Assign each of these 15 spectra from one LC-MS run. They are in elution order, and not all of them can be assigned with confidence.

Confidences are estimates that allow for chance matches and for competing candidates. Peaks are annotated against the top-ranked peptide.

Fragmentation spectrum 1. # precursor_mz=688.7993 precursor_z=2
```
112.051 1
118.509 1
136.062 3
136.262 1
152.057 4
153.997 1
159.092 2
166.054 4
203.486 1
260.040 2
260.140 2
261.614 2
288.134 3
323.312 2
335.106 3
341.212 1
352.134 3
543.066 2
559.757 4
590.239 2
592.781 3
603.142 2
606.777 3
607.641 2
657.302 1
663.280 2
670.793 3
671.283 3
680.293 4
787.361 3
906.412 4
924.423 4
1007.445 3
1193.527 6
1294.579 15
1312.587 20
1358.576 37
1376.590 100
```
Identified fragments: 159.092 W immonium; 166.054 y1; 288.134 y2-64; 352.134 y2; 559.757 y8^2+; 590.239 y4; 680.293 precursor-17^2+; 787.361 b6; 906.412 b7-18; 924.423 b7; 1193.527 b9-18; 1376.590 precursor
Possible identities:
1) EEEDRKHTWM[Oxidation], 90%
Bonds covered: 5 of 9
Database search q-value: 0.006
Source protein: Pre-mRNA-processing factor 6 (PRPF6, O94906)
Order not fixed by the main ion series: E3-K6

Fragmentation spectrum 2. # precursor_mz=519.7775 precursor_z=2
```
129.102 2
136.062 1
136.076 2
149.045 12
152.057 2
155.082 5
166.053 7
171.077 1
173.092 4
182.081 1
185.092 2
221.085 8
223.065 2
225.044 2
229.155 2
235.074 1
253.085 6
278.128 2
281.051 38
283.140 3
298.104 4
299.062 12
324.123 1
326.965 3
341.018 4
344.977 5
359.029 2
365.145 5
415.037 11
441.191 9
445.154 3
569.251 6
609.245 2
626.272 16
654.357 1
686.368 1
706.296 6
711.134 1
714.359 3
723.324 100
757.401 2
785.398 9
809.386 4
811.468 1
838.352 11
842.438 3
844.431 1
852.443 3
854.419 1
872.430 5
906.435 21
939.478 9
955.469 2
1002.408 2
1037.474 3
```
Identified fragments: 136.076 Y immonium; 182.081 y1; 852.443 y7; 939.478 y8
Possible identities:
1) VSDAKLDKY, 65%
2) anything else, 35%
Probable co-eluting peptide: MPSRELASM[Oxidation], 2+, precursor 519.24. Ions: 166.053 y1; 253.085 y2; 324.123 y3; 714.359 b6; 785.398 b7; 809.386 y7; 872.430 b8; 906.435 y8

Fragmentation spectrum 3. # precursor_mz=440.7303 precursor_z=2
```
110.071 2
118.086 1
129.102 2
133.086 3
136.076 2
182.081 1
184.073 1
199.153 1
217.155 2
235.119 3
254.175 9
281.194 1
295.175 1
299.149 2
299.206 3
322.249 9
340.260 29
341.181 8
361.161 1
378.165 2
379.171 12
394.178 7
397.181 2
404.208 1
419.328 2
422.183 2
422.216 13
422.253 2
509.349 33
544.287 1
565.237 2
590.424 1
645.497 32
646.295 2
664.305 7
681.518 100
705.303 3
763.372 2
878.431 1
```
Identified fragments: 110.071 H immonium; 118.086 y1; 217.155 y2; 235.119 b2; 565.237 b6; 646.295 b7-18; 664.305 b7; 763.372 b8
Possible identities:
1) HPDGSAVVV, 90%
Bonds covered: 4 of 8
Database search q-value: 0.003
Source protein: Lysosomal acid glucosylceramidase (GBA1, P04062)
Order not fixed by the main ion series: H1-P2, D3-A6

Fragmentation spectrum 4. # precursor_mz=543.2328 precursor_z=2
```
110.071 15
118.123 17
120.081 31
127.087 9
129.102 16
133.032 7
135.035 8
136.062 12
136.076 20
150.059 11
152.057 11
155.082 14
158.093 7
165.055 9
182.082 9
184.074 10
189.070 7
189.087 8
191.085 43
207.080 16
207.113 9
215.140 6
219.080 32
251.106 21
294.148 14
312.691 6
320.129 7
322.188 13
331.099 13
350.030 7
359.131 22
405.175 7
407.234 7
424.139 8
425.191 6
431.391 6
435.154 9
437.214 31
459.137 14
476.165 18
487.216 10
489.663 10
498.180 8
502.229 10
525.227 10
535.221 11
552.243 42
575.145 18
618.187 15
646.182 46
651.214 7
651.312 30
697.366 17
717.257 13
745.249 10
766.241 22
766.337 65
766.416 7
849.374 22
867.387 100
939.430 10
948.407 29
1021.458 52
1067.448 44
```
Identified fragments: 120.081 F immonium; 155.082 b2-64; 191.085 a2; 219.080 b2; 320.129 b3; 322.188 y2; 425.191 y7-18^2+; 435.154 b4; 437.214 y3; 535.221 y4-17; 552.243 y4; 651.312 y5; 766.337 y6; 849.374 y7-18; 867.387 y7
Possible identities:
1) M[Oxidation]ATDVDDRF, 99%
Bonds covered: 6 of 8
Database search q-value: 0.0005
Source protein: Aspartyl/asparaginyl beta-hydroxylase (ASPH, Q12797)
Order not fixed by the main ion series: M1-A2, R8-F9

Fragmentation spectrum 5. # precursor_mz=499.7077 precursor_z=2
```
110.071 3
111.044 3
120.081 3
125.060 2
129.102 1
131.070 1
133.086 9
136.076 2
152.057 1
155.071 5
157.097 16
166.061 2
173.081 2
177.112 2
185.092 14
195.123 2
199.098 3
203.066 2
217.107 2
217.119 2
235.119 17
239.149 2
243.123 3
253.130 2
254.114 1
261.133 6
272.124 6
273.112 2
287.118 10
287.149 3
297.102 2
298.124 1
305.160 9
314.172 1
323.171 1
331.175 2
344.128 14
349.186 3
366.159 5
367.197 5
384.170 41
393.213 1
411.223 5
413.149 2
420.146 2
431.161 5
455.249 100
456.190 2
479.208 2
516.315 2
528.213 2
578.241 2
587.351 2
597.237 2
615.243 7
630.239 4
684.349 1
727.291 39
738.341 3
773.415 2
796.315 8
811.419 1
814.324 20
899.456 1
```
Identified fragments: 110.071 H immonium; 157.097 a2; 185.092 b2; 235.119 int PH; 254.114 b3-18; 272.124 b3; 287.118 y2; 344.128 int PMD; 366.159 y3-18; 384.170 y3; 431.161 int SPMD; 456.190 y8^2+; 528.213 int PSPMD; 578.241 int PMDPH; 597.237 b6-18; 615.243 b6; 630.239 y5; 727.291 y6; 796.315 y7-18; 814.324 y7
Possible identities:
1) SPSPMDPHM, 99%
Bonds covered: 6 of 8
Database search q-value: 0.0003
Source protein: M-phase inducer phosphatase 2 (CDC25B, P30305)
Order not fixed by the main ion series: M5-D6, H8-M9

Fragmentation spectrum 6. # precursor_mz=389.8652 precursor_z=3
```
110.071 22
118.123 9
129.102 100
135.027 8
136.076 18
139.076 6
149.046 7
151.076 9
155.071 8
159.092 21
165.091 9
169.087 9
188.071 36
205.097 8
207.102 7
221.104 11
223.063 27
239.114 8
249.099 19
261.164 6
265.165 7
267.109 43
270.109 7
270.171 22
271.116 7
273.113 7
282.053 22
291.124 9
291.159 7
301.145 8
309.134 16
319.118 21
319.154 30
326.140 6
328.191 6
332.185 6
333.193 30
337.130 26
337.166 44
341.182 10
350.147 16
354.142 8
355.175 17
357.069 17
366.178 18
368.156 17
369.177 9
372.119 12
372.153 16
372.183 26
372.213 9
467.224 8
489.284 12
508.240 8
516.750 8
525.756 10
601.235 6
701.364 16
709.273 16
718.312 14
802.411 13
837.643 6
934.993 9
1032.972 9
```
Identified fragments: 110.071 H immonium; 159.092 W immonium; 205.097 y1; 333.193 y2; 366.178 b3; 467.224 b4; 489.284 y4; 525.756 y9-18^2+; 701.364 y6; 718.312 b7-18; 802.411 y7
Possible identities:
1) VEHTPDGVKW, 99%
Bonds covered: 5 of 9
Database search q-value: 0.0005
Source protein: Glycogen phosphorylase, brain form (PYGB, P11216)
Order not fixed by the main ion series: V1-H3, P5-D6, G7-V8

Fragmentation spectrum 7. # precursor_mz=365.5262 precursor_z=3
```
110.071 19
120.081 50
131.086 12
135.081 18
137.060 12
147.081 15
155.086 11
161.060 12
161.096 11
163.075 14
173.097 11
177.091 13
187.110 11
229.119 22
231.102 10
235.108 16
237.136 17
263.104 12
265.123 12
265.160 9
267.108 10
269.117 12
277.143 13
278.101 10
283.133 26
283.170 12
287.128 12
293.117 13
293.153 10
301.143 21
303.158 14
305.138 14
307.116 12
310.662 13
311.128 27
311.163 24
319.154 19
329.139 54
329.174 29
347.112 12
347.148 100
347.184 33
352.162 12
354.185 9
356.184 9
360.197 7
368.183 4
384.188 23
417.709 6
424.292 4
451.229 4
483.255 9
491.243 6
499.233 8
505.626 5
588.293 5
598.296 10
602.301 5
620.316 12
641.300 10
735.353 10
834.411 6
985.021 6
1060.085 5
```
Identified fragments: 110.071 H immonium; 120.081 F immonium; 229.119 y2-18; 310.662 y5^2+; 352.162 int DVH; 360.197 y6^2+; 384.188 y3; 417.709 y7^2+; 451.229 int DVHV; 483.255 y4; 491.243 y8^2+; 499.233 int FDVH; 602.301 y5-18; 620.316 y5; 834.411 y7
Possible identities:
1) IFDVHVHEV, 99%
Bonds covered: 6 of 8
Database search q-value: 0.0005
Source protein: Plexin-B2 (PLXNB2, O15031)
Order not fixed by the main ion series: H7-V9

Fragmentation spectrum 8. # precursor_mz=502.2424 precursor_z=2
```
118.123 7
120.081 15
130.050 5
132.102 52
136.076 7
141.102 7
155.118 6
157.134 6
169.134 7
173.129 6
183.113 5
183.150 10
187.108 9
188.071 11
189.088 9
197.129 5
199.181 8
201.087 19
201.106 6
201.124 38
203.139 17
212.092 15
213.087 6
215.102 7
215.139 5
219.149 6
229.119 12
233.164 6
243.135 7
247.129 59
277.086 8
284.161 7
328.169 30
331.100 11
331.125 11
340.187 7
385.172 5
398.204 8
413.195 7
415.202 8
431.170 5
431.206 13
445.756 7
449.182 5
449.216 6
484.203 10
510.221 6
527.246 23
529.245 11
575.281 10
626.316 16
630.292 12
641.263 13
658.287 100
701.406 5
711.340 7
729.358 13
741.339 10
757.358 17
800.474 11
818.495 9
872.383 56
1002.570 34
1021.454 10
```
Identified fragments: 132.102 y1; 169.134 int PV-28; 187.108 int VS; 197.129 int PV; 201.106 a2; 215.102 int VD; 229.119 y2-18; 247.129 y2; 284.161 int PVS; 328.169 b3; 331.125 int SNE; 398.204 int PVSN; 415.202 b4; 527.246 int PVSNE; 529.245 b5; 626.316 int PVSNEV; 630.292 a6; 641.263 b6-17; 658.287 b6; 729.358 a7; 757.358 b7; 872.383 b8
Possible identities:
1) MPVSNEVDL, 98%
Bonds covered: 6 of 8
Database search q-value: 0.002
Source protein: ATPase family gene 2 protein homolog A (AFG2A, Q8NB90)
Order not fixed by the main ion series: M1-V3

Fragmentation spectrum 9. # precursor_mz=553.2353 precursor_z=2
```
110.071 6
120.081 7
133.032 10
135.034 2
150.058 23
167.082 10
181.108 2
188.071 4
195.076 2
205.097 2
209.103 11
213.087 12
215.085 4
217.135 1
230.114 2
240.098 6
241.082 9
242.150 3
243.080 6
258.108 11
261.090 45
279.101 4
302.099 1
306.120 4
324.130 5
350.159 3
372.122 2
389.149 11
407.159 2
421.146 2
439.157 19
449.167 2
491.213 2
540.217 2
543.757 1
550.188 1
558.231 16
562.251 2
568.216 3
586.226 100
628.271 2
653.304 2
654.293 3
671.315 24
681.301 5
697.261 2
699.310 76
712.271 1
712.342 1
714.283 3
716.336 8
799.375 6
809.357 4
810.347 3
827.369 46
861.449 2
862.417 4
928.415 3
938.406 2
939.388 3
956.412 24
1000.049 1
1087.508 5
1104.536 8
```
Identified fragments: 110.071 H immonium; 120.081 F immonium; 150.058 y1; 181.108 a2; 209.103 b2; 230.114 int QE-28; 240.098 int QE-18; 242.150 int IQ; 258.108 int QE; 261.090 y2-18; 279.101 y2; 302.099 int ADD; 306.120 b3-18; 324.130 b3; 350.159 b6^2+; 389.149 y3-18; 407.159 y3; 421.146 b4-18; 439.157 b4; 449.167 int ADDF; 491.213 int DDFI; 558.231 a5; 568.216 b5-18; 586.226 b5; 671.315 a6; 681.301 b6-18; 699.310 b6; 799.375 a7; 809.357 b7-18; 810.347 b7-17; 827.369 b7; 928.415 a8; 938.406 b8-18; 939.388 b8-17; 956.412 b8
Possible identities:
1) HADDFIQEM, 99%
Bonds covered: 7 of 8
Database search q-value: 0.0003
Source protein: Antigen peptide transporter 2 (TAP2, Q03519)
Order not fixed by the main ion series: H1-A2

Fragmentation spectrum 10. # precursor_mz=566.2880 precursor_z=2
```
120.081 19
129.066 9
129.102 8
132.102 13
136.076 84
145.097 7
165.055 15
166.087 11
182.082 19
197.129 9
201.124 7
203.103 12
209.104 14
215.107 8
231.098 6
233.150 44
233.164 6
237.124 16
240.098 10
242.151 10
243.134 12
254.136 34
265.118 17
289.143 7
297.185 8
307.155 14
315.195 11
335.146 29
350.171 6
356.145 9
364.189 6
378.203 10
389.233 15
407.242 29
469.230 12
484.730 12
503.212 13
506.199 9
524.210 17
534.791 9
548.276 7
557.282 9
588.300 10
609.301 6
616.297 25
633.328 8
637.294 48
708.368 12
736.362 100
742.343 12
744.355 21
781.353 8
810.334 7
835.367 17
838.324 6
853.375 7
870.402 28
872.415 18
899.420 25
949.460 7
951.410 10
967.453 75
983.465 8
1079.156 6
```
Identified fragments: 132.102 y1; 136.076 Y immonium; 209.104 b2; 233.150 y2; 364.189 int VYT; 378.203 y3-18; 506.199 b5-18; 524.210 b5; 557.282 precursor-18^2+; 609.301 a6; 637.294 b6; 708.368 a7; 736.362 b7; 899.420 b8
Possible identities:
1) HAAEDIVYTL, 99%
Bonds covered: 6 of 9
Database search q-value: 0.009
Source protein: Fibronectin type III domain-containing protein 3B (FNDC3B, Q53EP0)
Order not fixed by the main ion series: H1-A2, A3-D5

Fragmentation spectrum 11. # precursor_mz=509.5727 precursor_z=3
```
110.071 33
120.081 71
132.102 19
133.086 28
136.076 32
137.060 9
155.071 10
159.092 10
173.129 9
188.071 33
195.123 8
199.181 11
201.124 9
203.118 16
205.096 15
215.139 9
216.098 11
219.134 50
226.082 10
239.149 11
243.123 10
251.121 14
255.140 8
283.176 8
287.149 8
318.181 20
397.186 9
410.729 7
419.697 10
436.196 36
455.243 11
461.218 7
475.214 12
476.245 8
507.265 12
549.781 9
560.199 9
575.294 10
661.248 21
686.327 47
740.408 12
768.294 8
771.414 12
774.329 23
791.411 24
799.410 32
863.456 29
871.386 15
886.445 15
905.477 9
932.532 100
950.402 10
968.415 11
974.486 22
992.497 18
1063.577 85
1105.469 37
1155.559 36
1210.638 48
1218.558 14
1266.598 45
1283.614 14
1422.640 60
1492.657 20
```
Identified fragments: 110.071 H immonium; 136.076 Y immonium; 159.092 W immonium; 205.096 y1; 216.098 a2; 226.082 b2-18; 318.181 y2; 455.243 y3; 863.456 y7; 974.486 y8-18; 992.497 y8; 1155.559 y9; 1266.598 y10-17; 1283.614 y10
Possible identities:
1) NEQYEHASIHLW, 99%
Bonds covered: 7 of 11
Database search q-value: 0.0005
Source protein: Caprin-1 (CAPRIN1, Q14444)
Order not fixed by the main ion series: N1-E2, H6-I9

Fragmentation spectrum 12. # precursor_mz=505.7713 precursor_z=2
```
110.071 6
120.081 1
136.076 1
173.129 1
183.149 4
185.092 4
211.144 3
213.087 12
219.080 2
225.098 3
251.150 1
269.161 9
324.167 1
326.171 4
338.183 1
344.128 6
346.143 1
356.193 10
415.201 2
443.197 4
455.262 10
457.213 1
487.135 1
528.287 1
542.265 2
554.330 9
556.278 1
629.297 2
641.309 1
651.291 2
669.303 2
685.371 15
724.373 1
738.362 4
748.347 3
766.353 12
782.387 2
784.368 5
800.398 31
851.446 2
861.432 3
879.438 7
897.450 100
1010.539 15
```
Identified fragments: 110.071 H immonium; 183.149 a2; 185.092 int PD-28; 211.144 b2; 213.087 int PD; 225.098 int SH; 251.150 y2-18; 269.161 y2; 324.167 int VSH; 326.171 b3; 338.183 y3-18; 344.128 int PDM; 346.143 int DMV; 356.193 y3; 443.197 int PDMV; 455.262 y4; 457.213 b4; 528.287 a5; 542.265 int PDMVV; 554.330 y5; 556.278 b5; 629.297 int PDMVVS; 685.371 y6; 724.373 b7-18; 782.387 y7-18; 800.398 y7; 851.446 a8; 861.432 b8-18; 879.438 b8; 897.450 y8; 1010.539 precursor
Possible identities:
1) LPDMVVSHL, 99%
Bonds covered: 8 of 8
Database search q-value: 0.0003
Source protein: Protein NDRG1 (NDRG1, Q92597)
Order not fixed by the main ion series: none

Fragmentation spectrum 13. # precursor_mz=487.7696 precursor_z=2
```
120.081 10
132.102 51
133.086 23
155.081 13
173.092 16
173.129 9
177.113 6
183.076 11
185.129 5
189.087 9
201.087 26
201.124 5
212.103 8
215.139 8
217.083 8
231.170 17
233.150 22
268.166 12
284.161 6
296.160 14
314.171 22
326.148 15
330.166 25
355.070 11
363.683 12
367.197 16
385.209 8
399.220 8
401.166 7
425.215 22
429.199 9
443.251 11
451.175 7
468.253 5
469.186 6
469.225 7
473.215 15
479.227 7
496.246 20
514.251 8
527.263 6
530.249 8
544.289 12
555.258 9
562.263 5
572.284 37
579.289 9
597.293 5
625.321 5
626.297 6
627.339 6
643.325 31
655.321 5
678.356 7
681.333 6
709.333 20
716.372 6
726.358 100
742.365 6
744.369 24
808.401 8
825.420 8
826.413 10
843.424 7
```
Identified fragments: 120.081 F immonium; 132.102 y1; 231.170 y2; 326.148 int PNN; 425.215 int PNNV; 473.215 b4; 544.289 a5; 555.258 b5-17; 572.284 b5; 626.297 b6-17; 643.325 b6; 716.372 a7; 726.358 b7-18; 744.369 b7; 825.420 b8-18; 826.413 b8-17
Possible identities:
1) FPNNVATVL, 90%
2) WEQKATVI, 5%
Bonds covered: 5 of 8
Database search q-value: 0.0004
Source protein: MFS-type transporter SLC18B1 (SLC18B1, Q6NT16)
Order not fixed by the main ion series: F1-N4

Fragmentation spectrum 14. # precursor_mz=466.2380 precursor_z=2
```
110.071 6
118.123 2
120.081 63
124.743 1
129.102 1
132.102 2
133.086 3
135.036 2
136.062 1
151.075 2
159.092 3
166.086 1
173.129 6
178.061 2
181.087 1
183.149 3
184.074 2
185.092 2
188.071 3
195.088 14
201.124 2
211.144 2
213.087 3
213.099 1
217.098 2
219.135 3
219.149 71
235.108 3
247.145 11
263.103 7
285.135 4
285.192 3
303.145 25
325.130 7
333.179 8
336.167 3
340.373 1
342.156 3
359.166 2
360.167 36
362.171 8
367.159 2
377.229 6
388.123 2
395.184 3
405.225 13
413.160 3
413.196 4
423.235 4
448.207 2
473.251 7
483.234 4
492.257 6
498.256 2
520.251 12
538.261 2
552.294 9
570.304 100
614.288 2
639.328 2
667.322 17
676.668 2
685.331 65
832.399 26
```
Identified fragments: 110.071 H immonium; 120.081 F immonium; 166.086 y1; 183.149 int PI-28; 185.092 int DP-28; 195.088 int GH; 211.144 int PI; 213.087 int DP; 219.149 a2; 235.108 int FD-28; 247.145 b2; 263.103 int FD; 285.135 y2-18; 303.145 y2; 342.156 y3-18; 360.167 y3; 362.171 b3; 405.225 int PIGH; 473.251 y4; 570.304 y5; 667.322 y6-18; 685.331 y6; 832.399 y7
Possible identities:
1) VFDPIGHF, 99%
Bonds covered: 7 of 7
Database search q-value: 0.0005
Source protein: Bromodomain-containing protein 4 (BRD4, O60885)
Order not fixed by the main ion series: none

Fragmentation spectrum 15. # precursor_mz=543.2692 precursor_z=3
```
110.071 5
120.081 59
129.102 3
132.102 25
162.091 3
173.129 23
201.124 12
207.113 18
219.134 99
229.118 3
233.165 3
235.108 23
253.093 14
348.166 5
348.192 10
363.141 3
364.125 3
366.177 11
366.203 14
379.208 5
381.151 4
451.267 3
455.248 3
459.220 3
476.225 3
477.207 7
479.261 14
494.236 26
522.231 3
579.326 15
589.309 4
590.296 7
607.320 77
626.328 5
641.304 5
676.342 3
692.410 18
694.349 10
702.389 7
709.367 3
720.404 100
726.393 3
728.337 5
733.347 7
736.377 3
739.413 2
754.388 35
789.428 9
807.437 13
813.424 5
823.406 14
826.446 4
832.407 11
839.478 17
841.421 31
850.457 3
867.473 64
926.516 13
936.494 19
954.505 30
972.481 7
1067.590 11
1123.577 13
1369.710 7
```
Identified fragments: 120.081 F immonium; 676.342 y10-18^2+; 733.347 y5; 832.407 y6; 1123.577 y8; 1369.710 y10
Possible identities:
1) EEFVYKVWEGRW, 60%
2) anything else, 40%
Probable co-eluting peptide: IQHDLIFSL, 2+, precursor 543.30. Ions: 132.102 y1; 219.134 y2; 366.203 y3; 379.208 b3; 494.236 b4; 607.320 b5; 720.404 b6; 867.473 b7; 954.505 b8

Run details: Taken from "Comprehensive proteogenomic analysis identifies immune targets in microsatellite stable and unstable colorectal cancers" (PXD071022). The sample was sourced from Homo sapiens. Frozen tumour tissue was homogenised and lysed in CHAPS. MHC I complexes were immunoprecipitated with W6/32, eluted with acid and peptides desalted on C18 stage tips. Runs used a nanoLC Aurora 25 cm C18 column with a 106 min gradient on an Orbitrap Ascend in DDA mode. Sample details: material: primary tumor tissue (rectum); clinical group: rectum adenocarcinoma; extract: HLA class I peptides (W6/32 immunoprecipitation). The analysis was done without digesting the sample with a protease. Spectrometer: Orbitrap Ascend.